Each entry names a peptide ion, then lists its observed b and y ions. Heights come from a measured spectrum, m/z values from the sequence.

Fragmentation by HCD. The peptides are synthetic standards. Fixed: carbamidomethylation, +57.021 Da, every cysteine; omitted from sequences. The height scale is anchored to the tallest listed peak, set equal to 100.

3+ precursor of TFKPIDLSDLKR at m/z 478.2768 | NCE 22
175.119 3 = y1,
208.653 12 = y3^2,
249.123 16 = b2,
266.166 4 = y4^2,
303.214 3 = y2,
309.682 11 = y5^2,
351.695 4 = b6^2,
366.224 52 = y6^2,
377.218 4 = b3,
408.237 4 = b7^2,
416.298 6 = y3,
423.738 4 = y7^2,
451.753 4 = b8^2,
480.280 2 = y8^2,
509.266 2 = b9^2,
528.806 100 = y9^2,
531.325 12 = y4,
587.355 2 = b5,
592.854 75 = y10^2,
618.357 20 = y5,
666.388 5 = y11^2,
702.382 27 = b6,
731.441 3 = y6,
815.466 4 = b7,
846.468 6 = y7,
1017.525 3 = b9

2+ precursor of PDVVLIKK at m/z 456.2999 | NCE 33
147.113 34 = y1,
213.087 100 = b2,
275.208 49 = y2,
312.155 60 = b3,
388.292 23 = y3,
411.224 35 = b4,
501.376 29 = y4,
524.308 26 = b5,
600.444 31 = y5,
637.392 3 = b6,
699.513 33 = y6,
814.540 54 = y7

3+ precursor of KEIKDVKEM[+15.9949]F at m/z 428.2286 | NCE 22
166.086 60 = y1,
250.166 10 = b4^2,
258.145 6 = b2,
307.679 42 = b5^2,
313.122 10 = y2,
335.167 10 = y5^2,
357.213 11 = b6^2,
371.229 20 = b3,
392.681 13 = y6^2,
421.261 9 = b7^2,
442.164 6 = y3,
456.728 14 = y7^2,
485.782 14 = b8^2,
499.324 25 = b4,
513.270 51 = y8^2,
559.300 100 = b9^2,
570.259 57 = y4,
577.792 93 = y9^2,
614.351 16 = b5,
669.328 37 = y5,
713.419 6 = b6,
784.355 43 = y6,
912.450 5 = y7

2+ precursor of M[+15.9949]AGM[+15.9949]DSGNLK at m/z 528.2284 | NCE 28
147.113 25 = y1,
219.080 64 = b2,
260.197 10 = y2,
276.101 9 = b3,
419.192 13 = y8^2,
423.137 11 = b4,
431.261 11 = y4,
454.711 4 = y9^2,
518.293 34 = y5,
633.320 37 = y6,
780.356 21 = y7,
837.377 100 = y8,
908.414 24 = y9

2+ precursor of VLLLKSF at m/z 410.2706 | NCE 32
166.086 10 = y1,
213.160 55 = b2,
253.118 10 = y2,
304.194 3 = y5^2,
326.244 4 = b3,
381.213 100 = y3,
494.297 43 = y4,
607.381 36 = y5,
720.465 13 = y6

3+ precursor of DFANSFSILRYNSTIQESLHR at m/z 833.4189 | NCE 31
175.119 32 = y1,
263.103 94 = b2,
312.178 8 = y2,
334.140 25 = b3,
385.201 2 = y6^2,
425.262 2 = y3,
441.743 5 = y7^2,
448.183 5 = b4,
492.267 2 = y8^2,
512.294 25 = y4,
535.215 8 = b5,
641.337 21 = y5,
752.387 25 = y12^2,
769.395 38 = y6,
808.929 28 = y13^2,
865.471 27 = y14^2,
882.479 20 = y7,
908.987 88 = y15^2,
982.521 77 = y16^2,
983.527 35 = y8,
1026.037 89 = y17^2,
1070.559 13 = y9,
1083.059 100 = y18^2,
1118.577 82 = y19^2,
1151.584 2 = b10,
1184.602 7 = y10,
1314.648 2 = b11,
1347.665 5 = y11,
1616.770 2 = b14

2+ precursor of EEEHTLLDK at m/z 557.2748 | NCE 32
147.113 100 = y1,
259.092 23 = b2,
262.140 89 = y2,
363.711 46 = y6^2,
375.224 33 = y3,
388.135 3 = b3,
428.232 16 = y7^2,
488.308 84 = y4,
492.753 39 = y8^2,
525.194 12 = b4,
589.356 57 = y5,
626.242 19 = b5,
726.414 100 = y6,
739.326 16 = b6,
852.410 11 = b7,
855.457 30 = y7,
967.437 19 = b8,
984.500 13 = y8

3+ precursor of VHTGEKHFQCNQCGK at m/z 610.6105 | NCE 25
204.134 2 = y2,
237.135 36 = b2,
338.182 5 = b3,
364.165 2 = y3,
395.204 2 = b4,
468.738 2 = b8^2,
521.216 3 = y8^2,
524.246 3 = b5,
532.767 2 = b9^2,
589.745 8 = y9^2,
652.341 2 = b6,
653.793 8 = y10^2,
718.314 1 = y11^2,
733.833 2 = b12^2,
746.825 16 = y12^2,
766.297 3 = y6,
797.348 100 = y13^2,
813.849 1 = b13^2,
842.359 2 = b14^2,
865.878 3 = y14^2,
894.356 3 = y7,
1041.424 3 = y8,
1178.483 2 = y9

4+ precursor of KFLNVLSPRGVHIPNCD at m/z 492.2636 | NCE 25
134.045 30 = y1,
276.171 1 = b2,
294.075 14 = y2,
358.229 4 = b6^2,
389.255 3 = b3,
401.745 2 = b7^2,
450.271 3 = b8^2,
503.298 16 = b4,
505.171 7 = y4,
520.312 4 = b14^3,
558.326 100 = b15^3,
582.783 3 = y10^2,
611.670 41 = b16^3,
626.299 23 = y11^2,
674.896 13 = b12^2,
682.841 12 = y12^2,
731.438 29 = b13^2,
836.986 2 = b15^2